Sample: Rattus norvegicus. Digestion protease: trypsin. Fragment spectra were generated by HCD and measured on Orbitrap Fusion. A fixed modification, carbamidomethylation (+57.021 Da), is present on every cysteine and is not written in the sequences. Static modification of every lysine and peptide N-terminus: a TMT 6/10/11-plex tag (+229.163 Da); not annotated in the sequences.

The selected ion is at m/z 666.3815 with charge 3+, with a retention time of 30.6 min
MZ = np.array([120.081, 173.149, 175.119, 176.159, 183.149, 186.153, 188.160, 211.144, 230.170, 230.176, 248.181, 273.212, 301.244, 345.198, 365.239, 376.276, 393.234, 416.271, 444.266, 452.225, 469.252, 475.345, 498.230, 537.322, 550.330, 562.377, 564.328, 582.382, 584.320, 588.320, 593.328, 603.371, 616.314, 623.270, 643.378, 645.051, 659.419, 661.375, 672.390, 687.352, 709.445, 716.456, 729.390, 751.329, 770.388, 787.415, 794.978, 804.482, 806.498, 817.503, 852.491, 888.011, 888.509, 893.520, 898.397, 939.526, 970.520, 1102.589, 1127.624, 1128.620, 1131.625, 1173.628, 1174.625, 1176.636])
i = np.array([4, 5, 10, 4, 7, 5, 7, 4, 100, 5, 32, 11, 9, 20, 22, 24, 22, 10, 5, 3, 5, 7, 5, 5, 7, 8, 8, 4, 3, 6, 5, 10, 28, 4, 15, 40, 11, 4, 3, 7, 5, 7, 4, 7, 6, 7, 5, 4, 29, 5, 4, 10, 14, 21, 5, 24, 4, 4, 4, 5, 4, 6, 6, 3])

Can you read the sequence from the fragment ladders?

Since the precursor at m/z 666.3815 has charge 3+, its neutral mass is 1996.123 Da.

In the y series, reading runs from the C-terminus and begins at water plus a proton (19.018):
y1 376.276: +357.258 = K(+229.16)
y2 475.345: +99.069 = V
y3 562.377: +87.032 = S
y4 709.445: +147.068 = F
y5 806.498: +97.053 = P
Difference between MH+ and the last y ion: 1190.63 = an unread stretch

b ladder, starting at 1.007 for a proton, read from the N-terminus:
b1 345.198: +344.191 = D with the terminal +229.16
b2 444.266: +99.068 = V
b4 616.314: +172.048 = a gap (could be D + G, in either order)
b5 687.352: +71.038 = A

Given the precursor mass, the b ion at 687.352 and the y ion at 806.498 break bonds that are 504.29 apart: a gap (could be K(+229.16) + M(+15.99), in either order)

What the steps support is DV[172.048 Da]A[504.29 Da]PFSVK; they leave the rest open.

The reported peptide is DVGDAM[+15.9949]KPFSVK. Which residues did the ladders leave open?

172.048 = GD (calculated 172.048)
504.29 = M[+15.9949]K[+229.1629] (calculated 504.293)
Total: 1996.127 Da calculated, 1996.123 Da from the precursor.

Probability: 99%
Annotated peaks:
immonium F 120.081
tag ion 230.170
b1 345.198
y1 376.276
a2 416.271
b2 444.266
y2 475.345
y3 562.377
y6++ 582.382
a4 588.320
b4 616.314
p-CH4SO+++ 645.051
b5 687.352
y4 709.445
b6-CH4SO 770.388
y5 806.498
b7-H2O 1173.628
b7-NH3 1174.625